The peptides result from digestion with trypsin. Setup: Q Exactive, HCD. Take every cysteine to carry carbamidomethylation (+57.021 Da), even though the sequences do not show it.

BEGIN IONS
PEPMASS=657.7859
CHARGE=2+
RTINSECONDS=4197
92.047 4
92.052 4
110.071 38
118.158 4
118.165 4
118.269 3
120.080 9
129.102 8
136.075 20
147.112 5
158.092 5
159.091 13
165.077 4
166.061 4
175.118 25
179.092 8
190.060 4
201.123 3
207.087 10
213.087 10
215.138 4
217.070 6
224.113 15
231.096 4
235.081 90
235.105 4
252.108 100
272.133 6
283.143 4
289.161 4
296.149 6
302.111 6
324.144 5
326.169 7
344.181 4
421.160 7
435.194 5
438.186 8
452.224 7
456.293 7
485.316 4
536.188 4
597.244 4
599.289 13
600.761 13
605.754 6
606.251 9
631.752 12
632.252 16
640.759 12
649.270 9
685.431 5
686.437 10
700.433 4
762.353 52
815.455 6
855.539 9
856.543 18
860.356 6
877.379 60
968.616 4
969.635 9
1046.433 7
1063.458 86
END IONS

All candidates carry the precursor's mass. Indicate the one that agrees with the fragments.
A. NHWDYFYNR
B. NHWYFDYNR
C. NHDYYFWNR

(A)
Matched b and y ions per candidate: 10 for A, 8 for B and 5 for C.

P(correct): 99%
Ion assignments: [(110.07, "immonium H"), (120.08, "immonium F"), (136.08, "immonium Y"), (158.09, "y1-NH3"), (159.09, "immonium W"), (175.12, "y1"), (224.11, "a2"), (235.08, "b2-NH3"), (252.11, "b2"), (272.13, "y2-NH3"), (289.16, "y2"), (296.15, "int. HW-CO"), (302.11, "int. WD"), (324.14, "int. HW"), (421.16, "b3-NH3"), (435.19, "y3-NH3"), (438.19, "b3"), (452.22, "y3"), (536.19, "b4-NH3"), (599.29, "y4"), (600.76, "y8++"), (649.27, "prec-NH3++"), (762.35, "y5"), (860.36, "y6-NH3"), (877.38, "y6"), (1046.43, "y7-NH3"), (1063.46, "y7")]